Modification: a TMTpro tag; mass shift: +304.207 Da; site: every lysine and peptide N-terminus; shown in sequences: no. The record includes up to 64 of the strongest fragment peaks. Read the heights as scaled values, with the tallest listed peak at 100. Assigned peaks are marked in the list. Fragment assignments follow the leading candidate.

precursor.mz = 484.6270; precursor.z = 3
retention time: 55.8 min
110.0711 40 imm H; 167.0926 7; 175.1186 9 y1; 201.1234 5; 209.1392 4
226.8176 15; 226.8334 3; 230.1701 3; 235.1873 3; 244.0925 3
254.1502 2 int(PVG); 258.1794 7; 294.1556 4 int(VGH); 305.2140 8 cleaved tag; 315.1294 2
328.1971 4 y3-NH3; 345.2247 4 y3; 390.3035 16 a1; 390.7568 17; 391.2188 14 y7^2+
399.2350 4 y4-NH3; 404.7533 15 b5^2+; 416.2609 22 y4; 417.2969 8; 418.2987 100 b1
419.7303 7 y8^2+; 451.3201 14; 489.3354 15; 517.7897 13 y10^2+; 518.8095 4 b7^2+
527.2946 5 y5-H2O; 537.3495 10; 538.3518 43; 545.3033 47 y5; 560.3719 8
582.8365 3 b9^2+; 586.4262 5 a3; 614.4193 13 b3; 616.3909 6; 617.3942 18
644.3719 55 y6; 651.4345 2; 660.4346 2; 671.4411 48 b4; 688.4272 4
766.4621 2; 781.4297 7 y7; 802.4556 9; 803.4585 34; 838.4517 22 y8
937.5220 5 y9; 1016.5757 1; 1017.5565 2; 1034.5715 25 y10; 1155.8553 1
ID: IPVGHVEAGLR [99%]
Molecular formula: C59[13C]7H111N17[15N]2O17
Calculated monoisotopic mass: 1450.8581 Da
Matched intensity: 67%
Bonds covered: 10 of 10
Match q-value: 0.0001
Measured neutral mass: 1450.859 Da
Another precursor seems to contribute: IAAGADISK [z=3] - 451.3201 y1 | 489.3354 b2 | 538.3518 y2 | 560.3719 b3 | 617.3942 b4 | 651.4345 y3 | 688.4272 b5 | 766.4621 y4 | 803.4585 b6

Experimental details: The proteins had been digested by trypsin. Instrument of acquisition: Orbitrap Fusion Lumos.